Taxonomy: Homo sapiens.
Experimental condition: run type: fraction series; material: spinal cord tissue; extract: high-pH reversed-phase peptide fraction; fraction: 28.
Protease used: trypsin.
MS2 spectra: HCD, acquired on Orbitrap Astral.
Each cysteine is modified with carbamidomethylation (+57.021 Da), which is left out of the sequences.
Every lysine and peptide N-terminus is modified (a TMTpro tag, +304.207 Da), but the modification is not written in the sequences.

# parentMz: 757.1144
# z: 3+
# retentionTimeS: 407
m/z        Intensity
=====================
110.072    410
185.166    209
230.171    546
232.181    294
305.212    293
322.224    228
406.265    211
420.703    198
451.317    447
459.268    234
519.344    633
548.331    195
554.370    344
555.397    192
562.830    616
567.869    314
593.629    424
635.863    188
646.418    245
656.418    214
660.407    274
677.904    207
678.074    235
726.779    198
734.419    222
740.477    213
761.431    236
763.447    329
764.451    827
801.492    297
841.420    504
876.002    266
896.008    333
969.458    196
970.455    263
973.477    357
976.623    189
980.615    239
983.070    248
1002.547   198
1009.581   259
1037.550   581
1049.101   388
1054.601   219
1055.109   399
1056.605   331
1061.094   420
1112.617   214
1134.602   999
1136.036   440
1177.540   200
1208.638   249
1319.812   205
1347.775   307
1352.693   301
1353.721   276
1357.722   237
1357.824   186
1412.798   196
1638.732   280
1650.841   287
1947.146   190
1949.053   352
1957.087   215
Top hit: TLPSKPSWPSEK
Estimated confidence: 0.99
Competing matches: none close
Mods: only the fixed ones
Elemental formula: C86[13C]21H172N18[15N]6O28
Theoretical neutral mass: 2268.3300 Da
Mass error: -3.8 ppm
Matched intensity: 24%
Cleavages seen: 7 of 11
From protein: B-cell linker protein (BLNK, Q8WV28)
Position in protein: 135-146
Precursor neutral mass: 2268.321 Da
What each peak is: 305.212 (intact tag), 406.265 (b1), 451.317 (y1), 519.344 (b2), 660.407 (b7 2+), 764.451 (y4), 876.002 (y10 2+), 1037.550 (y6), 1134.602 (y7), 1319.812 (b7)